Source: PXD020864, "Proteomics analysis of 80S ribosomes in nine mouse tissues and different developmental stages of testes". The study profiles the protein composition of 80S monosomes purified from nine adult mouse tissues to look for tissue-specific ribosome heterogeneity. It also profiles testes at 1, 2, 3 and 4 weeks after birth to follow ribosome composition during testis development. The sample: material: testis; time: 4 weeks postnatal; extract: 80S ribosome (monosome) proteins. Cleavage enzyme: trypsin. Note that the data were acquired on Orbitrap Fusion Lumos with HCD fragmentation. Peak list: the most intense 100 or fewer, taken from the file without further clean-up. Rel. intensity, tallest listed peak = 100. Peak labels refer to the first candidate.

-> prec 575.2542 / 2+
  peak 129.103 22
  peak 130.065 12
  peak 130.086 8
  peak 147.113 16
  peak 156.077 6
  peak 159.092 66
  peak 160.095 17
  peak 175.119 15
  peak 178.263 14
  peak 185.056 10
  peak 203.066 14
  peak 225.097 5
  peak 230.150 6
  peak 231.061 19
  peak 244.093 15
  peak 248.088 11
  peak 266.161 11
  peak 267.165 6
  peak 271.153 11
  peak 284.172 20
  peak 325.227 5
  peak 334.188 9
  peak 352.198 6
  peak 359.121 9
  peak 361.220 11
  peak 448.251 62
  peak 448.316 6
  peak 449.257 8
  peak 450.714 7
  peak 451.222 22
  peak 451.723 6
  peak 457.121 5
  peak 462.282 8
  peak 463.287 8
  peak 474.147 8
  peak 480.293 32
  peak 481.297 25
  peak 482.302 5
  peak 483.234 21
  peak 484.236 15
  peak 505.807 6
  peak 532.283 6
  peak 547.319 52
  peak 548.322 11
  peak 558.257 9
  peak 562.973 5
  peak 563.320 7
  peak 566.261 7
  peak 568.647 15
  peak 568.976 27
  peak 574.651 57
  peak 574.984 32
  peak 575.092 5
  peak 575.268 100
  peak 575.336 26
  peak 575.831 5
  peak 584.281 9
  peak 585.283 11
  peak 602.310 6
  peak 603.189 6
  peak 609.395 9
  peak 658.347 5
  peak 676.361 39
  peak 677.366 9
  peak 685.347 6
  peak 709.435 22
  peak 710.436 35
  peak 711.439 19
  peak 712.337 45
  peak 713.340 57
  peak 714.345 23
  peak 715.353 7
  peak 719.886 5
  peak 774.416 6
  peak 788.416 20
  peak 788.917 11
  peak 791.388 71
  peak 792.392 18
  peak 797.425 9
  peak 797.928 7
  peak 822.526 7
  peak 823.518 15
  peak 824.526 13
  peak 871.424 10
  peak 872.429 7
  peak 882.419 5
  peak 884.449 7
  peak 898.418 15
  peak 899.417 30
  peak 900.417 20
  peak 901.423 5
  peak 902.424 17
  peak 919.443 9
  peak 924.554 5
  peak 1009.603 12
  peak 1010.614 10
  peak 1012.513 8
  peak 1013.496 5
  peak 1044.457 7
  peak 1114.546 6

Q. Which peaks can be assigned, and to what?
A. 175.119 [y1], 361.220 [y3], 448.251 [y4], 547.319 [y5], 676.361 [y6], 791.388 [y7], 919.443 [y8], 231.061 [b2], 359.121 [b3], 474.147 [b4], 603.189 [b5], 658.347 [y6-H2O], 902.424 [y8-NH3], 451.222 [y8-H2O^2], 457.121 [b4-NH3], 203.066 [a2], 449.257 [y4 iso1], 451.723 [y8-H2O^2 iso1], 548.322 [y5 iso1], 677.366 [y6 iso1], 792.392 [y7 iso1]

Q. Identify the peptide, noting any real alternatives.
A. DDQDEVSSVR 99%

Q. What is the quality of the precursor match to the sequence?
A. From the calculated m/z, 575.2546, an error of -0.6 ppm follows.

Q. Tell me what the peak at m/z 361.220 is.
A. You are looking at y3 at m/z 361.220, which corresponds to the last 3 residues (SVR), charge 1+.